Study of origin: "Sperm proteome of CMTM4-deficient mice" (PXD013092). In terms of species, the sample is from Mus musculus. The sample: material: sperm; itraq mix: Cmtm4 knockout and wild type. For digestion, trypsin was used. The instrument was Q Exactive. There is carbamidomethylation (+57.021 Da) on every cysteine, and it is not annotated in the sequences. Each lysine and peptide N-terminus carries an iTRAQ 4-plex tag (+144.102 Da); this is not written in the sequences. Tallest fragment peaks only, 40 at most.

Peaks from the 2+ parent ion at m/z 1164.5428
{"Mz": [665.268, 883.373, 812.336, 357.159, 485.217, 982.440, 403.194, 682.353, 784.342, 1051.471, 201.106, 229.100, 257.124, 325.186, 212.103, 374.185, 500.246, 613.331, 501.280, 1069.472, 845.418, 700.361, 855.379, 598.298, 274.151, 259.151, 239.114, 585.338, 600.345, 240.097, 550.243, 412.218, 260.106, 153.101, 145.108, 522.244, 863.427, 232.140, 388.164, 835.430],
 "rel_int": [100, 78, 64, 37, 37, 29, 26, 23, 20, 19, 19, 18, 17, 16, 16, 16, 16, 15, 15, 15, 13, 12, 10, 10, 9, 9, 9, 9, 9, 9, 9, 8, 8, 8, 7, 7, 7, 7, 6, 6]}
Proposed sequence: STGCDFAVSPNLMPMQQIST [90%]
Formula: C95[13C]3H158N25[15N]O33S3; Calculated mass: 2327.0718 Da; Error: -0.3 ppm; Matched intensity: 73%; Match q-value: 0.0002; From protein: Succinyl-CoA:3-ketoacid coenzyme A transferase 1, mitochondrial (Oxct1, Q9D0K2); Species: Mus musculus; Order not fixed by the main ion series: T2-C4, P10-T20
Peak labels:
- b1, 232.140
- b4, 550.243
- b5, 665.268
- b6, 812.336
- b7, 883.373
- b8, 982.440
- b9, 1069.472
- b9-18, 1051.471
- a4, 522.244
- a6, 784.342
- a7, 855.379
- int. MP-28, 201.106
- int. PN, 212.103
- int. MP, 229.100
- int. QQ, 257.124
- int. MQ, 260.106
- int. PNL, 325.186
- int. PMQ, 357.159
- int. MQQ, 388.164
- int. SPNL, 412.218
- int. PMQQ, 485.217
- int. PMQQI, 598.298
- whole tag, 145.108